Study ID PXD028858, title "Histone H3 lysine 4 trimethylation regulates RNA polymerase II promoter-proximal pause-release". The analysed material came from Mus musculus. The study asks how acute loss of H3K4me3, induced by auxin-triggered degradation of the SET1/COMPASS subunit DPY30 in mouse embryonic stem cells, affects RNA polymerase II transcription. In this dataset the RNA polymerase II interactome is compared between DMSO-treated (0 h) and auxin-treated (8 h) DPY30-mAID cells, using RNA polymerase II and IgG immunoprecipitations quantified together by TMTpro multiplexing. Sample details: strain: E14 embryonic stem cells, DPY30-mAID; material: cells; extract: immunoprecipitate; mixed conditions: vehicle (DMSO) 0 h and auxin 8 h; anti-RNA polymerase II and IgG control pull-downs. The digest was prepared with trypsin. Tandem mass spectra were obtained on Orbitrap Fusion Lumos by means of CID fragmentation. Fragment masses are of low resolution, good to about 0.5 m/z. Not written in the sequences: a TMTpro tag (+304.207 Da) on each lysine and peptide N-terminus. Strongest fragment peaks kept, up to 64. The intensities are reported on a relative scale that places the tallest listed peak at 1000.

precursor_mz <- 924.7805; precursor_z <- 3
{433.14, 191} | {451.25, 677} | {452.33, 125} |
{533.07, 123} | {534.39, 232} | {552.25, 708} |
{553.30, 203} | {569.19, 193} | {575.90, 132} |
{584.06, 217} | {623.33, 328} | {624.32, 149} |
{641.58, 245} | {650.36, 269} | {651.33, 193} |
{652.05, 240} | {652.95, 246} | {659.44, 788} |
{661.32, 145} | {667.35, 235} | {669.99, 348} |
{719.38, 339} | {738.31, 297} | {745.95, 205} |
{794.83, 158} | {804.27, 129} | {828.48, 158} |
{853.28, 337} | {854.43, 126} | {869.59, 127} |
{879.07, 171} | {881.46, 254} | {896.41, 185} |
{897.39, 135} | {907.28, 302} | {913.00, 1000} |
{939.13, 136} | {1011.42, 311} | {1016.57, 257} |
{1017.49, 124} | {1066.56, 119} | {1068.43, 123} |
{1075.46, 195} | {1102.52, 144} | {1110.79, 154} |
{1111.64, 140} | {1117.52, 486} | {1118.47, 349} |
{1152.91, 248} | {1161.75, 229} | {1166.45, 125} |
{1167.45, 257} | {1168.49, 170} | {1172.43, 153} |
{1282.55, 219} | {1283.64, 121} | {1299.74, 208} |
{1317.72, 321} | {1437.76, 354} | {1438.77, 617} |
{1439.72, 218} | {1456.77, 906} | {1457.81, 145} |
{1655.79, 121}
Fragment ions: 433.14 (b1); 451.25 (y1); 452.33 (y1 isotope); 534.39 (y2-H2O or b7++); 552.25 (y2); 553.30 (y2 isotope); 623.33 (y3); 624.32 (y3 isotope); 641.58 (b9++); 650.36 (b3-NH3); 667.35 (b3); 669.99 (b10++); 719.38 (b11++); 738.31 (y4); 794.83 (y11-H2O++); 804.27 (y11++); 828.48 (b12++); 853.28 (y5 or y12++); 879.07 (b13++); 896.41 (b5); 897.39 (b5 isotope); 939.13 (y14++); 1016.57 (y6); 1017.49 (y6 isotope); 1066.56 (b16-H2O++); 1075.46 (b16++); 1110.79 (b17++); 1117.52 (y7); 1118.47 (y7 isotope); 1161.75 (b18++ or y18-H2O++); 1166.45 (b8); 1437.76 (b11); 1655.79 (b12)
Likeliest peptide: QYANDNGVDGVW(+31.99)TYDDATK
Chance of being right: 90%
Also possible: n/a
PTMs: dioxidation on W12
Monoisotopic mass: 2771.3172 Da
Error: +0.9 ppm
Share of listed intensity explained: 49%
From protein: Immunoglobulin G-binding protein G (spg, P06654)
Location: 328-346
Species: Streptococcus sp.
Stretches of unproven order: Y2-A3, N4-D5, N6-V8, Y14-D15